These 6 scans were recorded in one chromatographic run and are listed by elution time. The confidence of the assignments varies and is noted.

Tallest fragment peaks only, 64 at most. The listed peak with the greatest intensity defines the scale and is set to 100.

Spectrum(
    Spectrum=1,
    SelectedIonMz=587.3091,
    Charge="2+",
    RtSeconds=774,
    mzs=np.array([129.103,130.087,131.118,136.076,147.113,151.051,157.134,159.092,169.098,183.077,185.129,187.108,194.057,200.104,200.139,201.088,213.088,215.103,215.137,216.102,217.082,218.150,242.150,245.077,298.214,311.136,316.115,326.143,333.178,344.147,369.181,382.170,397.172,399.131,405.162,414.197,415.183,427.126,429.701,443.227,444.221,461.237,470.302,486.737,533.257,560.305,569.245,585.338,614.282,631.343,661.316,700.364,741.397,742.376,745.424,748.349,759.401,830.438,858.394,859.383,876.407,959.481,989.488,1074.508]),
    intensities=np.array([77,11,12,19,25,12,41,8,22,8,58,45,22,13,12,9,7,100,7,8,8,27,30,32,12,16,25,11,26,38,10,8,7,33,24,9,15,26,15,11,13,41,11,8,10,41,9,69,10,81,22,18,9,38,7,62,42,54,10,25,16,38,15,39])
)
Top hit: ALLQSGAKPDSS, probability 0.99
Modified residues: none
Precursor mass error: -0.1 ppm
Backbone bonds with an ion: 6 of 11
From protein: Glycogen debranching enzyme isoform X2 (agla, A0AC58H2E3)
Location: 315-326
Order taken from the database: A1-L2, G6-A7, P9-S12
Peak labels: 405.162: y4; 533.257: y5; 661.316: y7; 748.349: y8; 876.407: y9; 989.488: y10; 185.129: b2; 298.214: b3; 858.394: y9-H2O; 859.383: y9-NH3; 429.701: y9-H2O^2; 486.737: y10-NH3^2; 157.134: a2

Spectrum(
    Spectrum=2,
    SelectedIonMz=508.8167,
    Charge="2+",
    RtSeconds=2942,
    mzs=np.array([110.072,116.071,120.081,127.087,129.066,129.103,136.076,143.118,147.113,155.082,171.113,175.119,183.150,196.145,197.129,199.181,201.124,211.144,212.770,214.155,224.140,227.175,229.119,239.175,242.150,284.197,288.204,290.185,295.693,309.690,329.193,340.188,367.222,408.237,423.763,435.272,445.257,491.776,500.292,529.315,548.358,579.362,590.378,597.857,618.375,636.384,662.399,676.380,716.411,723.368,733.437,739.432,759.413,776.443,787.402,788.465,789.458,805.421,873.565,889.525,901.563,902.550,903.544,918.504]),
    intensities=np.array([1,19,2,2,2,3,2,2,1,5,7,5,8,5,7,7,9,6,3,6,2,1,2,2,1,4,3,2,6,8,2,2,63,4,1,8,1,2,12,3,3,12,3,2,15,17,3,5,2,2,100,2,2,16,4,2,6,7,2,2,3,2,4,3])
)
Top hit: LGIPGPRPLP, probability 0.99
Modified residues: none
Precursor mass error: +1.0 ppm
Backbone bonds with an ion: 6 of 9
From protein: unspecific monooxygenase (cyp3c1, Q7ZTW6)
Location: 35-44
Order taken from the database: P6-L9
Peak labels: 116.071: y1; 579.362: y5; 290.185: y5^2; 636.384: y6; 733.437: y7; 367.222: y7^2; 423.763: y8^2; 903.544: y9; 171.113: b2; 284.197: b3; 901.563: b9; 211.144: y2-H2O; 716.411: y7-NH3; 143.118: a2; 873.565: a9; 127.087: internal-PG-CO; 155.082: internal-PG; 408.237: internal-PGPR; 618.375: internal-PGPRPL

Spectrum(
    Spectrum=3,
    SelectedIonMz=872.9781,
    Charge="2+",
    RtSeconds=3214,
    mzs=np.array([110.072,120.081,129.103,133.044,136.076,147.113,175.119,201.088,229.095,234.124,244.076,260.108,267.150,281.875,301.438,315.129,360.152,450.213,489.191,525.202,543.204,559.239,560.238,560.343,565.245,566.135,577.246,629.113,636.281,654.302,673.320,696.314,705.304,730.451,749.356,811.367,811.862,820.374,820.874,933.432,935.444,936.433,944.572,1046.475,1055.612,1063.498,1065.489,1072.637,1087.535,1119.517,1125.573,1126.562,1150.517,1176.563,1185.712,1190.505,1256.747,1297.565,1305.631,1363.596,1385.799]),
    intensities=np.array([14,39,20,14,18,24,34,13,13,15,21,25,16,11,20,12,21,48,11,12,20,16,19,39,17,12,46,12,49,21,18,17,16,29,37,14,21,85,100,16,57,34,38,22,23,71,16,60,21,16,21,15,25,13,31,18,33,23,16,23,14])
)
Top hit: SSNAEAIQTIAVGKS(+27.99)IK, probability 0.75; SSNAEAIQTIAVGK(+27.99)SIK, probability 0.15
The peaks do not settle the modification site.
From protein: chymotrypsin (ctrb.1, Q7SX97)
Location: 92-108
Peak labels (top candidate): 147.113: y1; 560.343: y5; 730.451: y7; 944.572: y9; 1072.637: y10; 1185.712: y11; 1256.747: y12; 1385.799: y13; 360.152: b4; 489.191: b5; 560.238: b6; 673.320: b7; 129.103: y1-H2O; 1055.612: y10-NH3; 543.204: b6-NH3; 315.129: internal-NAE

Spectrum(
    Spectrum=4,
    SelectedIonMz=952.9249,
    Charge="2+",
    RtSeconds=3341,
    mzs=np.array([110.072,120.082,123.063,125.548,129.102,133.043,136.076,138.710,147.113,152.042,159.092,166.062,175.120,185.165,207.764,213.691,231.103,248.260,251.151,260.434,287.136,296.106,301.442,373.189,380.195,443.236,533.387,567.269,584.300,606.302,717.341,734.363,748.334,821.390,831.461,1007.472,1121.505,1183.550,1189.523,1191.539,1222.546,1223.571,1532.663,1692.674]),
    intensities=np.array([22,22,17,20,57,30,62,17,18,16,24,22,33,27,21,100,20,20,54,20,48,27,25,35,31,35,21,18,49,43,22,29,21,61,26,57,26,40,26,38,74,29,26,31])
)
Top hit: LVC(+57.02)YM(+15.99)TNWSQYRPGN, probability 0.99
Modified residues: carbamidomethylation on C3 and oxidation on M5
Precursor mass error: +0.4 ppm
Backbone bonds with an ion: 10 of 14
From protein: chitinase (chia.1, Q7ZVF1)
Location: 24-38
Order taken from the database: L1-V2, Y4-M5, P13-N15
Peak labels: 287.136: y3; 443.236: y4; 606.302: y5; 734.363: y6; 821.390: y7; 1007.472: y8; 1121.505: y9; 1222.546: y10; 1532.663: y12; 1692.674: y13; 373.189: b3; 717.341: y6-NH3; 185.165: a2; 133.043: Imm-C(cam); 136.076: Imm-Y; 159.092: Imm-W

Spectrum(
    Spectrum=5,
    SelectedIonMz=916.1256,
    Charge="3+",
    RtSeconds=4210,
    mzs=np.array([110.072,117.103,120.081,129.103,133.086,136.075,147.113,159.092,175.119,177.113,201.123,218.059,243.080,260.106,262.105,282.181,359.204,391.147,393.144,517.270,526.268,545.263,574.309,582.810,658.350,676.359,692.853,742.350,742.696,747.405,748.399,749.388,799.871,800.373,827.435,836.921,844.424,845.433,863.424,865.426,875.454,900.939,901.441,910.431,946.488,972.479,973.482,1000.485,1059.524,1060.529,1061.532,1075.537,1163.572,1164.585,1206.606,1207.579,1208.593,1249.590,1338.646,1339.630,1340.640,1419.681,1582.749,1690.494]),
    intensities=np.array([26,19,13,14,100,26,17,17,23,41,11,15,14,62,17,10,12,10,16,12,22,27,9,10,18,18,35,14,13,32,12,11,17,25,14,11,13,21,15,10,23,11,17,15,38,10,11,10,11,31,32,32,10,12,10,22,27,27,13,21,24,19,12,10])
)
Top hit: no confident match

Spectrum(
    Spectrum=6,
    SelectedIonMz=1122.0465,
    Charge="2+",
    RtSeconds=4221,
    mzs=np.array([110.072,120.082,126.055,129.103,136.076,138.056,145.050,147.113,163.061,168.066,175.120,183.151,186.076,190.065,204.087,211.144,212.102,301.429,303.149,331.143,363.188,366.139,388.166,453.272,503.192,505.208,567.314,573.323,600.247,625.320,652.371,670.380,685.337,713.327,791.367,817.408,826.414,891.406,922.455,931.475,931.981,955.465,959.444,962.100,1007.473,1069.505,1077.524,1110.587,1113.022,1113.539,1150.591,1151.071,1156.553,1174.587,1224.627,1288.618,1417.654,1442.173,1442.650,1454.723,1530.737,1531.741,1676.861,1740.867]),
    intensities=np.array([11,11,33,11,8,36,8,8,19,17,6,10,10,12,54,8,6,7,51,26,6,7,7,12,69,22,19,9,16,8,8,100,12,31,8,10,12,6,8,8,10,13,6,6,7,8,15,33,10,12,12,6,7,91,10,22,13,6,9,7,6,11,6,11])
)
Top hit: (+57.02)-C(+57.02)LGDPLLENPPYM(+15.99)PPLESK, probability 0.35
Peak labels: 147.113: y1; 363.188: y3; 573.323: y5; 670.380: y6; 817.408: y7; 1077.524: y9; 1174.587: y10; 1288.618: y11; 1417.654: y12; 1530.737: y13; 1740.867: y15; 331.143: b2; 388.166: b3; 503.192: b4; 600.247: b5; 713.327: b6; 826.414: b7; 955.465: b8; 1069.505: b9; 129.103: y1-H2O; 652.371: y6-H2O; 1110.587: y10-CH4SO; 1156.553: y10-H2O; 1224.627: y11-CH4SO; 190.065: a1; 303.149: a2; 685.337: a6; 1113.022: prec-H2O^2; 1113.539: prec-NH3^2; 183.151: internal-PL-CO; 211.144: internal-PL; 212.102: internal-NP; 453.272: internal-PLLE; 505.208: internal-PPYM(+15.99); 567.314: internal-PLLEN; 136.076: Imm-Y

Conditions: The biological source of the sample is Danio rerio. Conditions of this sample: material: gastrointestinal tract. Digestion of the proteins employed trypsin. MS2 spectra: HCD, acquired on Q Exactive HF.